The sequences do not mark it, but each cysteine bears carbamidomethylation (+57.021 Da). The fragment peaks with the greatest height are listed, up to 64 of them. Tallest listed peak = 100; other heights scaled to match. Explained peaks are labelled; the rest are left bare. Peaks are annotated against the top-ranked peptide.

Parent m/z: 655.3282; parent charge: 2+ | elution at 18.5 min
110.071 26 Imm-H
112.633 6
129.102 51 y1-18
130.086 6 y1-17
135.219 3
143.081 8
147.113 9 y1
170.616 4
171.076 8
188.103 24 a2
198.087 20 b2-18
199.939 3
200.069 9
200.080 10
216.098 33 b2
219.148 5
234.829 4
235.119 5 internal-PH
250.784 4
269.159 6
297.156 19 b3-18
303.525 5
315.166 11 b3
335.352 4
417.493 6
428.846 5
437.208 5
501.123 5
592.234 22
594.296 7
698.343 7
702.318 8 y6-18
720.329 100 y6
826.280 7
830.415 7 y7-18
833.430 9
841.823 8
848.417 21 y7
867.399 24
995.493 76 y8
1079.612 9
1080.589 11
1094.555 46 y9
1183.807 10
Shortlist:
1) NTVFKPHESTK + a sodium ion in place of a proton (+21.982 Da) (site open) (probable)
From protein: Ig domain-containing protein (C4Q5U5)
Protein positions: 193-203
Protein's organism: Schistosoma mansoni
Observed mass: 1308.642 Da

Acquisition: Organism(s): Schistosoma mansoni. Sample conditions: material: esophageal fragment; time: adult, 45 days after mouse infection. The proteins underwent trypsin digestion.